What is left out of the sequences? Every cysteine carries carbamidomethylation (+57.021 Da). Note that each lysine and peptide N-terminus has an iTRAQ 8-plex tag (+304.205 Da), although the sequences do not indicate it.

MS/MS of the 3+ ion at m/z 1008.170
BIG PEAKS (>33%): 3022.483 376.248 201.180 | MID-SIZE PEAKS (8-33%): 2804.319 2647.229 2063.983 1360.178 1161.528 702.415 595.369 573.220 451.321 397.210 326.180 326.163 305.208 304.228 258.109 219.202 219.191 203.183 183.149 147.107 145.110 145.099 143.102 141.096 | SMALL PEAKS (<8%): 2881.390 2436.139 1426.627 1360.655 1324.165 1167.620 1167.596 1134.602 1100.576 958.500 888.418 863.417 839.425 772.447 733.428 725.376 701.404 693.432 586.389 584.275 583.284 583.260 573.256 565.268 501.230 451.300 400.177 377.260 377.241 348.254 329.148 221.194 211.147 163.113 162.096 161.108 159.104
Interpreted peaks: 451.321 [y1+]; 595.369 [y3+]; 839.425 [y5+]; 1167.596 [y8+]; 888.418 [y14++]; 1161.528 [y20++]; 2647.229 [y23+]; 376.248 [b1+]; 586.389 [b3+]; 701.404 [b4+]; 772.447 [b5+]; 958.500 [b7+]; 1100.576 [b9+]; 348.254 [a1+]; 3022.483 [p+]; 258.109 [internal-DAA]; 305.208 [whole tag]
Putative peptide: APIDAADAAFFTTGSDGRDEDGSK
Chance of being right: 90%
PTMs: only the fixed ones
Chemical formula: C115[13C]14H200N34[15N]2O47
Theoretical neutral mass: 3021.4777 Da
Explained intensity: 40%
Order not shown by the fragments: P2-I3, A6-D7, F11-D16, G17-D19, E20-D21, G22-S23

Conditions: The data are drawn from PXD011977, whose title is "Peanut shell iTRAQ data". The sample under study is from Arachis hypogaea. Sample conditions: run type: fraction series; material: shell; extract: high-pH reversed-phase peptide fraction; itraq channels: mixed treatment conditions. Protease for the digest: trypsin. The mass spectrometer used for acquisition was TripleTOF 5600.